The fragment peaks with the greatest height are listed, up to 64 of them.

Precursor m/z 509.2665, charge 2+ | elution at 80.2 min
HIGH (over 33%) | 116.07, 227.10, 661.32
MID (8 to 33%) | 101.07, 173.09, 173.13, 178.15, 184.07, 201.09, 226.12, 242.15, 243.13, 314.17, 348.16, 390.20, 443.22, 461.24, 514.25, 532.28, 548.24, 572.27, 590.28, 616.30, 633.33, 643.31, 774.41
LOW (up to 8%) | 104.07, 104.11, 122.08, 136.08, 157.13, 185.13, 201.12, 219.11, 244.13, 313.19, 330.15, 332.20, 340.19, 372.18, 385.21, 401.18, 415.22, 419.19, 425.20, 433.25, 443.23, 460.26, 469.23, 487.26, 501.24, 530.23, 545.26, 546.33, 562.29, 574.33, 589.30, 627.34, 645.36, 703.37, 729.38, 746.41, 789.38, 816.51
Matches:
1. AELEFAIQP	99%
Mods: none | Chemical formula: C47H72N10O15 | Monoisotopic mass: 1016.5179 Da | Mass error: +0.6 ppm | Explained intensity: 76% | Neutral mass: 1016.518 Da | Stretches of unproven order: A1-E2
Peak identities: 116.07 y1 | 244.13 y2 | 201.09 b2 | 314.17 b3 | 443.22 b4 | 590.28 b5 | 661.32 b6 | 774.41 b7 | 226.12 y2-H2O | 227.10 y2-NH3 | 340.19 y3-NH3 | 425.20 b4-H2O | 572.27 b5-H2O | 643.31 b6-H2O | 173.09 a2 | 415.22 a4 | 562.29 a5 | 633.33 a6 | 746.41 a7 | 157.13 int AI-CO | 185.13 int AI | 219.11 int FA | 242.15 int IQ | 243.13 int EL | 313.19 int AIQ | 330.15 int EFA-H2O | 332.20 int FAI | 348.16 int EFA | 372.18 int ELE | 390.20 int LEF | 460.26 int FAIQ | 461.24 int LEFA | 101.07 immonium Q

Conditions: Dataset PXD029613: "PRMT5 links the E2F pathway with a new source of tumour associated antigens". The sample originates from Homo sapiens. Recorded for this sample: strain: HCT116; material: colon cancer cells. No protease step here; the peptides were measured undigested. The measurements were made on Orbitrap Fusion Lumos.